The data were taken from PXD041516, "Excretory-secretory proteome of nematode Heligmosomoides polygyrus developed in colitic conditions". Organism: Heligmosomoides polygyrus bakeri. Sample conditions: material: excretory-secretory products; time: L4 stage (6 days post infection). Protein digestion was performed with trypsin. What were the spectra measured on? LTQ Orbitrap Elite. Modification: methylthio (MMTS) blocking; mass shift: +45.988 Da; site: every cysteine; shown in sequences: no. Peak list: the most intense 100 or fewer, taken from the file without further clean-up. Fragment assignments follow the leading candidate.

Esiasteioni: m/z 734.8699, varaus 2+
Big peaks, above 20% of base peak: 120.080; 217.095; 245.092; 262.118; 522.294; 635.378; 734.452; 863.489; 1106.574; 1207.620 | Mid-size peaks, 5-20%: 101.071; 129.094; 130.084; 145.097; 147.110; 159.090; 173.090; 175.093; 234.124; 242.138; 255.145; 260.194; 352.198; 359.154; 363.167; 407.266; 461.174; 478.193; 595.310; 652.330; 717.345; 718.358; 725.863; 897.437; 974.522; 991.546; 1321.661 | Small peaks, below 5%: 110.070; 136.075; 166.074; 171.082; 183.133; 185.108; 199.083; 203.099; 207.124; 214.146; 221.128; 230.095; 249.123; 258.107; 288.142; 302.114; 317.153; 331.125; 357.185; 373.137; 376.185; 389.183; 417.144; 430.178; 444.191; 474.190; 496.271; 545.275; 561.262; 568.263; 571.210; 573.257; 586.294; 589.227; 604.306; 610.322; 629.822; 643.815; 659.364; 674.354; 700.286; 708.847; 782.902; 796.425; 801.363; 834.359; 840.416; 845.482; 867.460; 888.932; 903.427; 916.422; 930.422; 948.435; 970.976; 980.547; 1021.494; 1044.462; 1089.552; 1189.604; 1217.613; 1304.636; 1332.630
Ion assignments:
ion	m/z
y1 +K	147.110
y2 +L	260.194
y3 +F	407.266
y4 +D	522.294
y5 +L	635.378
y7 +EV	863.489
y8 +Q	991.546
y8++	496.271
y9 +D	1106.574
y10 +T	1207.620
y11 +N	1321.661
b2 +FN	262.118
b3 +T	363.167
b4 +D	478.193
b7 +QEV	834.359
y7-H2O	845.482
y8-NH3	974.522
y9-NH3	1089.552
y9-NH3++	545.275
y10-H2O	1189.604
y10-H2O++	595.310
y11-H2O++	652.330
b2-NH3	245.092
b5-NH3	589.227
b8-NH3	930.422
b9-H2O	1044.462
a2	234.124
p-H2O++	725.863
int QE	258.107
int NTD	331.125
int DQE	373.137
int LDF	376.185
immonium Q	101.071
immonium F	120.080
Proposed sequence: FNTDQEVLDFLK (prob. 99%)
Modifications: none; Formula: C67H101N15O22; Calculated monoisotopic mass: 1467.7246 Da; Explained intensity: 63%; Bonds covered: 10 of 11; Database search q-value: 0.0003; Species: Heligmosomoides polygyrus; Residues the ladder does not order: E6-V7